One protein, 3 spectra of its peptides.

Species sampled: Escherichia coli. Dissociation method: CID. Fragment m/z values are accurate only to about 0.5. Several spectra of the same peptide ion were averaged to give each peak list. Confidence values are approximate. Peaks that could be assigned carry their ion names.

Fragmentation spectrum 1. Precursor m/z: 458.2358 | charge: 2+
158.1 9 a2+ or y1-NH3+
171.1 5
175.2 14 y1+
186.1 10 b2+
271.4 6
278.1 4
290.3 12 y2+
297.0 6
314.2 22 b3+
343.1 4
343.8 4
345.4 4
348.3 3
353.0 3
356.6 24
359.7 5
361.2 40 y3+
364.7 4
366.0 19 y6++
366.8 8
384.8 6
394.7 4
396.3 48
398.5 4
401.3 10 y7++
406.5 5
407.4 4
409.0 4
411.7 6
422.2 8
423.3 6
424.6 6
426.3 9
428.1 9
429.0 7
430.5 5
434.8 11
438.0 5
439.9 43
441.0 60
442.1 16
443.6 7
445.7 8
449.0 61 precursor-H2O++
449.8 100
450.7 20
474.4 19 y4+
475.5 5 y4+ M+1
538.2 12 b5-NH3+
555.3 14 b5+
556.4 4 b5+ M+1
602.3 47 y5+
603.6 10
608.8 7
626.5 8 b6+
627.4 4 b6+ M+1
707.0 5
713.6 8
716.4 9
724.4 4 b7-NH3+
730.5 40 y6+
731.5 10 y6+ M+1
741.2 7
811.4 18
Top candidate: NAQQIADR
Chance of being right: 0.99

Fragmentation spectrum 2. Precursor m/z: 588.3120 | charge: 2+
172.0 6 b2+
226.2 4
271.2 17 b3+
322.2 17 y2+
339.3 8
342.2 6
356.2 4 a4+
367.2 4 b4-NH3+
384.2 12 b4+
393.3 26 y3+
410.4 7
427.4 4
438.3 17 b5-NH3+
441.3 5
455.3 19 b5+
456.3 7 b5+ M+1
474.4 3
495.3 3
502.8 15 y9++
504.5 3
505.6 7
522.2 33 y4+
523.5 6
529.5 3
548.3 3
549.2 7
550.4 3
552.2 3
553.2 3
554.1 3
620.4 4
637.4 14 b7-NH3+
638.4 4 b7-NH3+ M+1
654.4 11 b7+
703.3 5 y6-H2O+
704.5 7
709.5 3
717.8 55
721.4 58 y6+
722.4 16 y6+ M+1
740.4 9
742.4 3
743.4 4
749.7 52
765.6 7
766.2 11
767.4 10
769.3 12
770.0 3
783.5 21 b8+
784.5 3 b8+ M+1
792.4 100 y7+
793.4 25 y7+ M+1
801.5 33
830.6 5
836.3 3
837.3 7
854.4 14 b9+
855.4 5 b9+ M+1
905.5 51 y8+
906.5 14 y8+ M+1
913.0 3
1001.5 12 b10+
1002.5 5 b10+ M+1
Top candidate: GNVLAQAEAFR
Chance of being right: 0.99

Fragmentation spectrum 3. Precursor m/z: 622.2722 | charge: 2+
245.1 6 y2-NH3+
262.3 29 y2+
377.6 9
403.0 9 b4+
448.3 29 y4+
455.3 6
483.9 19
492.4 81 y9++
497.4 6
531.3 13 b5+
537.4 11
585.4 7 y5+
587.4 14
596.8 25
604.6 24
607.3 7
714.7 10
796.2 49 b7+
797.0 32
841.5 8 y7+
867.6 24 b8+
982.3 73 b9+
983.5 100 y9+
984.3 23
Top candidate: MEAAQQHADDK
Chance of being right: 0.99

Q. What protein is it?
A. DNA recombination protein RmuC (rmuC, P0AG71).

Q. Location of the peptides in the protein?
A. MEAAQQHADDK (90-100), NAQQIADR (367-374), GNVLAQAEAFR (415-425).

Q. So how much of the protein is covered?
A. Of 475 residues, they cover 30 (6%).